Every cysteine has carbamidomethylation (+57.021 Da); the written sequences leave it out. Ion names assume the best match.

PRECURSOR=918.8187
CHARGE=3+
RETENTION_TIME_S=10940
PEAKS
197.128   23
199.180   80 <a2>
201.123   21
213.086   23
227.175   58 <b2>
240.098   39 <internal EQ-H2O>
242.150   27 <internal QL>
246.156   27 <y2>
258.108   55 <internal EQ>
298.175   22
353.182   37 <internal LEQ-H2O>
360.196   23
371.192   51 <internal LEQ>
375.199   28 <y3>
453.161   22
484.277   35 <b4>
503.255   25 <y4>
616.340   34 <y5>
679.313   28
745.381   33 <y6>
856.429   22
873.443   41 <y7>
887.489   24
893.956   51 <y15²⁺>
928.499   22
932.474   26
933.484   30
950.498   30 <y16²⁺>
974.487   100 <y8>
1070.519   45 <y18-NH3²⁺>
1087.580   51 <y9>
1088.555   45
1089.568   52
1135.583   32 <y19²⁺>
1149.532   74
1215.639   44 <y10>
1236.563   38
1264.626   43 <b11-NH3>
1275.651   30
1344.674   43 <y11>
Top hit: LLEQLQEIGQEKEQLTQELQEAR picked at isotope +1 (90%)
Formula: C117H197N33O43
Taxon: Homo sapiens
Stretches of unproven order: E3-Q4, L5-E7, G9-K12, A22-R23

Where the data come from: The sample analysed here came from Homo sapiens. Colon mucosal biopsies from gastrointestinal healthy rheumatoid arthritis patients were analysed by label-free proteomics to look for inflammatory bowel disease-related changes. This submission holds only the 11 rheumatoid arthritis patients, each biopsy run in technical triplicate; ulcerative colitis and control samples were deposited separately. Cleaved with trypsin. The spectra were recorded with HCD fragmentation.